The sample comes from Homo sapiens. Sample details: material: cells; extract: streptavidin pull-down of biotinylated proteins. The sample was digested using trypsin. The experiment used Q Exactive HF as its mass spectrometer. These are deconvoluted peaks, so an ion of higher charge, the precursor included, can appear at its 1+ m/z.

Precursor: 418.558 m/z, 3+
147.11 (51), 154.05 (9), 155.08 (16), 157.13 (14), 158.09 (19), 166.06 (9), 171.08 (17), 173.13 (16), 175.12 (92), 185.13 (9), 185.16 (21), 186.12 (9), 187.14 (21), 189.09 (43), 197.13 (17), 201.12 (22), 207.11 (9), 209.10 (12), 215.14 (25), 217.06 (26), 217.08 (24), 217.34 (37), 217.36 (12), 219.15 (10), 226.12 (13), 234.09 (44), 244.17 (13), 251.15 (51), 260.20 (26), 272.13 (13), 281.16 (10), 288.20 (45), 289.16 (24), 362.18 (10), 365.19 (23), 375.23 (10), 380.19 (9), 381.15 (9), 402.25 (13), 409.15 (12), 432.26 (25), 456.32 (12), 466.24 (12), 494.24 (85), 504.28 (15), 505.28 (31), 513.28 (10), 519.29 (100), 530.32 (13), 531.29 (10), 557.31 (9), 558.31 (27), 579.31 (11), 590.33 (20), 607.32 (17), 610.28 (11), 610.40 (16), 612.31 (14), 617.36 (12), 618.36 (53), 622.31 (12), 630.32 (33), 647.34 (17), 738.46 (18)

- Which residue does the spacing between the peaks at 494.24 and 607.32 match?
  The spacing of 113.08 matches leucine or isoleucine (L/I), whose residue mass is 113.08.

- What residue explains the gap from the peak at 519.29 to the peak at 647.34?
  A residue mass of 128.06, that of glutamine (Q), matches the observed gap of 128.05.

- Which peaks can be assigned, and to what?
  y1-NH3 at 158.09; y1 at 175.12; b2 at 251.15; y2 at 288.20; b3 at 365.19; y3 at 375.23; int HNE at 381.15; y4 at 432.26; a4 at 466.24; b4 at 494.24; y5 at 519.29; b5 at 607.32; y6-NH3 at 630.32; y6 at 647.34

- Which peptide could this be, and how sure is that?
  LHNELQSGSLR
Conf.: 0.99

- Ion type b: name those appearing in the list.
  b2, b3, b4 and b5.